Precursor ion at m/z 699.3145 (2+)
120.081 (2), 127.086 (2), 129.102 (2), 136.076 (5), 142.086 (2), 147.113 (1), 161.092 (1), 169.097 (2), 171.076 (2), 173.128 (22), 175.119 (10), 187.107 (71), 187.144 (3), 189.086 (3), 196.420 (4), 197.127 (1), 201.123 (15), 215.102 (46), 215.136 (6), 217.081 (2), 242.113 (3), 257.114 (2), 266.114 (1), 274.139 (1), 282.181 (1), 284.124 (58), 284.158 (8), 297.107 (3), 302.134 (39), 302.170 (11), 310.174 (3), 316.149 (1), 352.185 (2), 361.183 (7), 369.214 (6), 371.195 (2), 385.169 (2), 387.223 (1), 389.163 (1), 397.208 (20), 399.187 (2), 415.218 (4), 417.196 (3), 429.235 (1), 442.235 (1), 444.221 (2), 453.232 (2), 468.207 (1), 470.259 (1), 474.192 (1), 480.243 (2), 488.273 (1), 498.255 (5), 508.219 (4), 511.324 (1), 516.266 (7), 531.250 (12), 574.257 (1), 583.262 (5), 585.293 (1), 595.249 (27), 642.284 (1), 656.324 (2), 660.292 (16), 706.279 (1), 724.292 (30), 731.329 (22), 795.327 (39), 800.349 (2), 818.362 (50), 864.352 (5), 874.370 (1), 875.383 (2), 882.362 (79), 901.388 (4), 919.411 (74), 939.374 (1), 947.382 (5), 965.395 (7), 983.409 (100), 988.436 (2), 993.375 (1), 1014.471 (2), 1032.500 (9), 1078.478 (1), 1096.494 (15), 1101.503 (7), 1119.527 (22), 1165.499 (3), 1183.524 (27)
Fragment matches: 175.12 -> y1, 361.18 -> y3, 508.22 -> y4, 595.25 -> y5, 724.29 -> y6, 795.33 -> y7, 882.36 -> y8, 983.41 -> y9, 1096.49 -> y10, 1183.52 -> y11, 215.10 -> b2, 302.13 -> b3, 415.22 -> b4, 516.27 -> b5, 444.22 -> y4-CH4SO, 531.25 -> y5-CH4SO, 660.29 -> y6-CH4SO, 706.28 -> y6-H2O, 731.33 -> y7-CH4SO, 389.16 -> y7-H2O++, 818.36 -> y8-CH4SO, 864.35 -> y8-H2O, 919.41 -> y9-CH4SO, 965.40 -> y9-H2O, 1032.50 -> y10-CH4SO, 1078.48 -> y10-H2O, 1119.53 -> y11-CH4SO, 583.26 -> y11-H2O++, 284.12 -> b3-H2O, 397.21 -> b4-H2O, 498.26 -> b5-H2O, 585.29 -> b6-H2O, 656.32 -> b7-H2O, 187.11 -> a2, 274.14 -> a3, 387.22 -> a4, 488.27 -> a5, 161.09 -> internal TS-CO, 171.08 -> internal TS-H2O, 173.13 -> internal SL-CO, 189.09 -> internal TS, 201.12 -> internal SL, 217.08 -> internal ES, 284.16 -> internal SLT-H2O, 302.17 -> internal SLT
Peptide matches:
  DVSLTSAESM(ox)GER	0.99
Formula: C54H92N16O25S; Calculated mass: 1396.6140 Da; Precursor mass error: +0.3 ppm; Bonds covered: 10 of 12; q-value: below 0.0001; From protein: Ras-GAP domain-containing protein (SMACR_02368, A0A8S8ZSU8); Species: Sordaria macrospora; Measured neutral mass: 1396.614 Da

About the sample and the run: The material is from Sordaria macrospora. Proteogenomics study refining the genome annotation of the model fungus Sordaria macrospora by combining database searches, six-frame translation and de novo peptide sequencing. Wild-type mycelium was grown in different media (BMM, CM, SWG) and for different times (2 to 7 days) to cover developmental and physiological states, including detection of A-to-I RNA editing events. The digestion used trypsin.